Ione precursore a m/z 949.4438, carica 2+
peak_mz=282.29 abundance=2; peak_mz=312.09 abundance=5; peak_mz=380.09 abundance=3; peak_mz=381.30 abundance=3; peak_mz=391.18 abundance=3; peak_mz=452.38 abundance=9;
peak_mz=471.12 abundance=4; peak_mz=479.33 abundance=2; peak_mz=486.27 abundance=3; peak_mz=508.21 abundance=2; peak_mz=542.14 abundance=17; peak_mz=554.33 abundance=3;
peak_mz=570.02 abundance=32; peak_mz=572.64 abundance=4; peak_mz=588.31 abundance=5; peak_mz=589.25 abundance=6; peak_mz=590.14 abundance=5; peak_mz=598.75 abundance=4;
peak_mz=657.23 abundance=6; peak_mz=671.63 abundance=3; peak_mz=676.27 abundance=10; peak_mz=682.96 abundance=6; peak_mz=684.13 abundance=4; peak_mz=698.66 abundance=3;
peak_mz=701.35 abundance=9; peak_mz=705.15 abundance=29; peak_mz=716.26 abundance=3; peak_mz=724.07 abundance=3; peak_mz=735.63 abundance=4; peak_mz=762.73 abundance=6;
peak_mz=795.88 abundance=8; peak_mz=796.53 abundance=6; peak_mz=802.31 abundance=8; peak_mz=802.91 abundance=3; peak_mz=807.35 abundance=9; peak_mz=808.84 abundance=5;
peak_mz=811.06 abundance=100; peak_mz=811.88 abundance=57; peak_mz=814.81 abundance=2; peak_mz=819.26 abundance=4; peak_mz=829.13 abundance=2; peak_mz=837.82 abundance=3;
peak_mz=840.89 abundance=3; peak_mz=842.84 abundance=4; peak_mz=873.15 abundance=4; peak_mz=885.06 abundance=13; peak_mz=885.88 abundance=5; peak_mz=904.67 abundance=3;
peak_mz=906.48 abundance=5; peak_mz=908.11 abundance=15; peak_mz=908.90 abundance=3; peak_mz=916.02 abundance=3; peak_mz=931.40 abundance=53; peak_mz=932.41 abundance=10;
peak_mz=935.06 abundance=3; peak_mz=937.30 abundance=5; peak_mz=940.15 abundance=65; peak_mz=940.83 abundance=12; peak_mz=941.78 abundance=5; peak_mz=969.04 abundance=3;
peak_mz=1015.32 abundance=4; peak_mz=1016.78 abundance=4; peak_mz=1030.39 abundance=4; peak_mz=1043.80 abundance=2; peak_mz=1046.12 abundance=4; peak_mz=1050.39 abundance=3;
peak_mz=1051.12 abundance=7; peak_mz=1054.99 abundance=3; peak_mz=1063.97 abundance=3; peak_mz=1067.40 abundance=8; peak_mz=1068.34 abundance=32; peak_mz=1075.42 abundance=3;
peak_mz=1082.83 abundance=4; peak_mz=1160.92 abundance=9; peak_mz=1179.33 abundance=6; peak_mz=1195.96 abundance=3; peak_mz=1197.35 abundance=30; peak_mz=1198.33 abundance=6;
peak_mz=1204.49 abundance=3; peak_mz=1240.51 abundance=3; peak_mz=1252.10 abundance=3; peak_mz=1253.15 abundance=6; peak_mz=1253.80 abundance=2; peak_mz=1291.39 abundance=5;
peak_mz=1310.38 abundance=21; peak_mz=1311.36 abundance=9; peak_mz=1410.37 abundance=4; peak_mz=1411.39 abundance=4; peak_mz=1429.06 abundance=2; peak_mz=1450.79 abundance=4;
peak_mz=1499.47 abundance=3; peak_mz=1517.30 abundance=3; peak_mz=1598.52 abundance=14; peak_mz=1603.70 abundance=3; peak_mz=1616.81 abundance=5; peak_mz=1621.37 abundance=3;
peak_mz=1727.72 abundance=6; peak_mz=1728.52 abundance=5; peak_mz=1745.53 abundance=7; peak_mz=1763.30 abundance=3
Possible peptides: {"EFPDVLEC[Carbamidomethyl]TMSHAVEK[Label:13C(6)]": "99%"}
Mods: carbamidomethylation on C8 and a heavy SILAC label on K16 | Molecular formula: C75[13C]6H126N20O28S2 | Monoisotopic mass: 1896.8693 Da | From protein: Glutamate--cysteine ligase regulatory subunit (Gclm, O09172) | Residues: 65-80 | Taxon: Mus musculus
Ions assigned: 452.38 y4+, 471.12 b4-H2O+, 570.02 b5-H2O+, 588.31 b5+, 589.25 y5+, 676.27 y6+, 701.35 b6+, 705.15 y12++, 802.31 a7+ or y14-H2O++, 807.35 y7+, 811.06 y14++, 885.06 y15++, 908.11 y8+, 940.15 parent-H2O++, 1050.39 y9-H2O+, 1068.34 y9+, 1179.33 y10-H2O+, 1197.35 y10+, 1198.33 y10+ 13C, 1204.49 b10-H2O+, 1291.39 b11-H2O+, 1310.38 y11+, 1311.36 y11+ 13C, 1499.47 b13-H2O+, 1598.52 b14-H2O+, 1603.70 y14-H2O+, 1727.72 b15-H2O+, 1745.53 b15+

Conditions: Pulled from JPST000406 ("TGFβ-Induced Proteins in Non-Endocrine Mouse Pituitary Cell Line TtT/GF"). Sampled organism(s): Mus musculus. Conditions of this sample: strain: TtT/GF; material: cultured cells; silac mix: vehicle (light) and SB431542 TGFβ receptor I inhibitor (heavy); fraction: fraction 3. The protease used was trypsin. The experiment used LTQ Orbitrap as its mass spectrometer. Low-resolution MS/MS; allow 0.5 m/z on fragment masses.